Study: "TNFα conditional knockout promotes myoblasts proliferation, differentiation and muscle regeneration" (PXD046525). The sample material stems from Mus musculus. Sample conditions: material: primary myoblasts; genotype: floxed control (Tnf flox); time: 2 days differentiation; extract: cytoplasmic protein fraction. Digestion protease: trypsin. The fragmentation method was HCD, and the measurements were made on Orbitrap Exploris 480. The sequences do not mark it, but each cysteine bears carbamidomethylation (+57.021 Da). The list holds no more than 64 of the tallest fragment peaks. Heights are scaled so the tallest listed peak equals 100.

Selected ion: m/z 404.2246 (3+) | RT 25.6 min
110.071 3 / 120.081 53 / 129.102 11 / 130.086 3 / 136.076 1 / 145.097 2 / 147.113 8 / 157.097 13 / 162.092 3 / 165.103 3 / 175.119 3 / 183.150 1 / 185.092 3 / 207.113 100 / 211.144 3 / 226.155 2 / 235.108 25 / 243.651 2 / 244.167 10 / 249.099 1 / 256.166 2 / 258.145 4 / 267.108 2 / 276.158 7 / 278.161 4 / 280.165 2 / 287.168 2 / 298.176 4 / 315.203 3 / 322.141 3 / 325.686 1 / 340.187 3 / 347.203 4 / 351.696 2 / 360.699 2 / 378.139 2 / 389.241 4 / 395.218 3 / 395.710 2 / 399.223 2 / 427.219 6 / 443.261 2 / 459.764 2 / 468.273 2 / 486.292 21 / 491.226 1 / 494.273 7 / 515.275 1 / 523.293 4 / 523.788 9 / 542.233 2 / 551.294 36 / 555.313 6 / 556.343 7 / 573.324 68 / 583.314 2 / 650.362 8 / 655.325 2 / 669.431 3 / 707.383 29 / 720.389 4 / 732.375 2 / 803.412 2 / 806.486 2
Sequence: FQEHIIQAPK - 0.99
Modifications: none
Theoretical neutral mass: 1209.6506 Da
Error: +1.1 ppm
Taxon: Mus musculus
Order taken from the database: F1-Q2
Identified fragments:
mz,ion
110.071,Imm-H
120.081,Imm-F
129.102,y1-H2O
130.086,y1-NH3
147.113,y1
226.155,y2-H2O
244.167,y2
298.176,y3-NH3
315.203,y3
443.261,y4
459.764,y8-NH3++
468.273,y8++
523.293,y9-H2O++
523.788,y9-NH3++
542.233,b4
556.343,y5
655.325,b5
669.431,y6
806.486,y7